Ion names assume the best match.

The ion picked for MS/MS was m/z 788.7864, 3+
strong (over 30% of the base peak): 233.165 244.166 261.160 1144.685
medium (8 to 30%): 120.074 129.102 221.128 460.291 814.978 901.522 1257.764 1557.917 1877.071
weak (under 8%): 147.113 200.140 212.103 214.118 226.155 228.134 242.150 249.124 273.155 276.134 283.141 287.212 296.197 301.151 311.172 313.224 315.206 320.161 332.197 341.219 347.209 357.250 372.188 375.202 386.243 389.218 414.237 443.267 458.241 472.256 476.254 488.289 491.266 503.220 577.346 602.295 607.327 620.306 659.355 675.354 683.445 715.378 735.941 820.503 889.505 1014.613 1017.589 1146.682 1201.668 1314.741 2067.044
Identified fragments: y(1) at 147.113, y(2) at 244.166, y(3) at 357.250, y(6) at 683.445, y(7) at 820.503, y(10) at 1144.685, y(11) at 1257.764, y(14)++ at 735.941, y(15) at 1557.917, y(16)++ at 814.978, y(18) at 1877.071, b(2) at 261.160, b(3) at 332.197, b(4) at 389.218, b(5) at 488.289, y(1)-H2O at 129.102, y(2)-H2O at 226.155, a(2) at 233.165, a(5) at 460.291, int NI-CO at 200.140, int PN at 212.103, int NV at 214.118, int TF-CO at 221.128, int NI at 228.134, int LAG at 242.150, int TF at 249.124, int SGGV at 301.151, int TFA at 320.161, int LAGV at 341.219, int PNIHNV at 675.354
Possible sequences:
1. FLAGVTFASGGVLPNIHNVLLPK (confidence 99%)
Molecular formula: C112H178N28O28; Calculated monoisotopic mass: 2363.3365 Da; Precursor error: +0.4 ppm; Source protein: Histone H2A (P40282); Organism: Plasmodium falciparum; Neutral mass: 2363.337 Da; Stretches of unproven order: F1-L2, T6-F7, G10-V12, P14-I16, N18-L20

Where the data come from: The sample was prepared from Plasmodium falciparum 3D7. Recorded for this sample: strain: 3D7; material: schizont-stage parasites (saponin-lysed infected erythrocytes); treatment: vehicle (DMSO); time: 11 hours labelling, 34 to 45 hours post-invasion; medium: RPMI 1640 with Albumax II; extract: YnMyr-labelled proteins, neutravidin enriched. Protease used: trypsin. The instrument in this experiment was Q Exactive.